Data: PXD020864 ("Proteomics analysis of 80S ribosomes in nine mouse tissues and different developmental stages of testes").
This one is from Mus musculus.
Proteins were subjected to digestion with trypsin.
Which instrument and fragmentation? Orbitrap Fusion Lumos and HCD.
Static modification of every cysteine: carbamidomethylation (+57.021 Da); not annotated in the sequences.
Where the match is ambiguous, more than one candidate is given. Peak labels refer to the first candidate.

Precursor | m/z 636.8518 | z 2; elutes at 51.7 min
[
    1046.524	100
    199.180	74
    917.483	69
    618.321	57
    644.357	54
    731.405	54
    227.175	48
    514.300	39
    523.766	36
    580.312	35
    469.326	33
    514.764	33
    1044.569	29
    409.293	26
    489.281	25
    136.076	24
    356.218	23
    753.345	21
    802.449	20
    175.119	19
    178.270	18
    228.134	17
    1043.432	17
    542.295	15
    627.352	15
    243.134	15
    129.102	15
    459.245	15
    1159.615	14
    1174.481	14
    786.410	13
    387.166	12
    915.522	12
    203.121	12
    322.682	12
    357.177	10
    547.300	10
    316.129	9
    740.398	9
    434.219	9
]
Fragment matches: 175.119 (y1 +R); 489.281 (y4 +GKE); 618.321 (y5 +E); 731.405 (y6 +I); 917.483 (y7 +W); 459.245 (y7^2); 1046.524 (y8 +E); 523.766 (y8^2); 1159.615 (y9 +L); 580.312 (y9^2); 227.175 (b2 +IL); 356.218 (b3 +E); 542.295 (b4 +W); 514.764 (y8-18^2); 199.180 (a2); 514.300 (a4); 243.134 (int. LE); 316.129 (int. EW)
Candidate peptides: {"ILEWIEGKER": 0.99}
Precursor mass error: +1.3 ppm
Explained intensity: 63%
Bonds covered: 7 of 9
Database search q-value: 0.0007
Observed mass: 1271.689 Da